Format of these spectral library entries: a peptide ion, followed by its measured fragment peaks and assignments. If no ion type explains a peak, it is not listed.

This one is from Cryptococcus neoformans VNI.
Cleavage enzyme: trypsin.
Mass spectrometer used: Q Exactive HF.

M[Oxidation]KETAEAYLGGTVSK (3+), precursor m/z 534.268
  86.097[999] immonium L/I
  136.076[896] immonium Y
  548.304[803] y6
  72.081[335] immonium V
  661.388[231] y7
  129.102[158] y1-18
  777.346[155] b7
  102.055[126] immonium E
  147.113[118] y1
  201.123[106] int. TV
  491.283[89] y5
  234.145[80] y2
  389.176[62] b7^2
  207.113[60] int. AY-28
  706.307[59] b6
  201.087[57] int. AE
  331.198[57] y7^2
  159.077[55] int. GT
  235.108[55] int. AY
  74.061[54] y1^2
  84.045[48] immonium E-18
  315.166[48] int. GGTV
  173.093[42] int. TA
  84.081[41] immonium K-17
Assignment confidence: high, 99%